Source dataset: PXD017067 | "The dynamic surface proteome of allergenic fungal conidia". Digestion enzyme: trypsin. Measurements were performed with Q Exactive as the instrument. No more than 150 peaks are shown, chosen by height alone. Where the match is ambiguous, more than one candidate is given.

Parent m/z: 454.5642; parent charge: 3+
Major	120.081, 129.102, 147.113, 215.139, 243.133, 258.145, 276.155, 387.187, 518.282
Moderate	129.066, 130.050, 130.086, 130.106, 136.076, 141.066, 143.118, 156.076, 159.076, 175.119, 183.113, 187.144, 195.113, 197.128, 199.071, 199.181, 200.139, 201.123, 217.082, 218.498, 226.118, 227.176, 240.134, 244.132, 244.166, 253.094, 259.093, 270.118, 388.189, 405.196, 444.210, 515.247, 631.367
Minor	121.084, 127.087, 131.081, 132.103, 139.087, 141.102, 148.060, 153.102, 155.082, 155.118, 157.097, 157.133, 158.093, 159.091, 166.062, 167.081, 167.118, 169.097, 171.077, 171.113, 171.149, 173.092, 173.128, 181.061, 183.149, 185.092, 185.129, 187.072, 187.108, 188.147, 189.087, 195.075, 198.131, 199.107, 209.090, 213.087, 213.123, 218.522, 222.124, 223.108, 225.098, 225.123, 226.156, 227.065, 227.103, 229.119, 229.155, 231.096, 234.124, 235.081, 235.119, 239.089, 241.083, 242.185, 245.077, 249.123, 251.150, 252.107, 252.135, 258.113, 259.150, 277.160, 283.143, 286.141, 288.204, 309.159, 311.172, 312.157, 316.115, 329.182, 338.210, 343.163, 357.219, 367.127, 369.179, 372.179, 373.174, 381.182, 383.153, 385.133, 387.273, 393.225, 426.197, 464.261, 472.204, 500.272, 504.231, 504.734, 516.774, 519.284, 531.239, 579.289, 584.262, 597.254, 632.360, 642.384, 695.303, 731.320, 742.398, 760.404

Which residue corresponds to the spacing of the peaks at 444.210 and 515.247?
Gap: 71.037 | Match: alanine (A) | Residue mass: 71.037

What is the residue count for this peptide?
12 residues.

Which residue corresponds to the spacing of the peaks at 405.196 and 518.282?
That is a gap of 113.086, so it matches leucine or isoleucine (L/I) (residue mass 113.084).

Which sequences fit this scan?
AKEDASELLEEK
P(correct): 99%
Next best: none in contention

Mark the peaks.
y1-H2O 129.102, y1-NH3 130.086, y1-H2O M+1 130.106, y1 147.113, b2-NH3 183.113, b2 200.139, b5-H2O++ 249.123, y2-H2O 258.145, y2-H2O M+1 259.150, y2 276.155, y2 M+1 277.160, b3-H2O 311.172, b3-NH3 312.157, internal EDA 316.115, b3 329.182, internal LEE 372.179, internal KED 373.174, y3-H2O 387.187, y10+++ 388.189, y3 405.196, b4-H2O 426.197, b4 444.210, y4-H2O 500.272, b5 515.247, y4 518.282, y4 M+1 519.284, b6-H2O 584.262, y5 631.367, b7 731.320, y6-H2O 742.398, y6 760.404